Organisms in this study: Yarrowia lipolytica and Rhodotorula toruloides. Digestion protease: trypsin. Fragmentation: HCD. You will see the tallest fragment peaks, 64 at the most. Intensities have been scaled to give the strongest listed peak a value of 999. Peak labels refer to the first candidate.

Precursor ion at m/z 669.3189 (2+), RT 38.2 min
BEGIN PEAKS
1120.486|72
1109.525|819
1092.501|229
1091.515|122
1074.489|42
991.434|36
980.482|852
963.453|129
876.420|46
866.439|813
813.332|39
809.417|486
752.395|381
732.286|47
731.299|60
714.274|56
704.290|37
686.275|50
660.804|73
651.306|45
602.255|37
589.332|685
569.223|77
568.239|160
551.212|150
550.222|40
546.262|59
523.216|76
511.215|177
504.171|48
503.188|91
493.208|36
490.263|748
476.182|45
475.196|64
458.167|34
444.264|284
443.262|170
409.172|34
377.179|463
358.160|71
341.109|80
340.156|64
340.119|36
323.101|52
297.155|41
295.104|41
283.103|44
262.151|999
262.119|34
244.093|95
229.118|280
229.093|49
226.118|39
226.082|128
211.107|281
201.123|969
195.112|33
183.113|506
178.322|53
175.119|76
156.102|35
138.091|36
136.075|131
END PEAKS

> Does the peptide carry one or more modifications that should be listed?
No, none to report.

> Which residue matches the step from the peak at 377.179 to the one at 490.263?
The two peaks differ by 113.084; this matches leucine or isoleucine (L/I), residue mass 113.084.

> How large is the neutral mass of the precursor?
The calculation (m/z − 1.00728) × 2 returns 1336.623 Da.

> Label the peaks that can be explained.
262.151	y2
201.123	a2
980.482	y9
1109.525	y10
866.439	y8
490.263	y4
589.332	y5
809.417	y7
377.179	y3
752.395	y6
211.107	b2-H2O
229.118	b2
1092.501	y10-NH3
511.215	b5-H2O
568.239	b6-H2O
136.075	Y immonium
963.453	y9-NH3
226.082	int. EN-H2O
1091.515	y10-H2O
244.093	int. EN
569.223	b6-NH3
175.119	y1
660.804	precursor-NH3 2+
358.160	b3
731.299	b7-H2O
546.262	y10-H2O 2+
229.093	int. NGG
732.286	b7-NH3

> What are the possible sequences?
1) EVENGGYVLDSR - 99%

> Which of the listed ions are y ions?
y1, y2, y3, y4, y5, y6, y7, y8, y9 and y10.

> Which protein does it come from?
HIT-like domain-containing protein (AAT19DRAFT_10224, A0A2T0A033, Rhodotorula toruloides), residues 228 to 239; the same sequence is also encoded elsewhere (other genes: 1).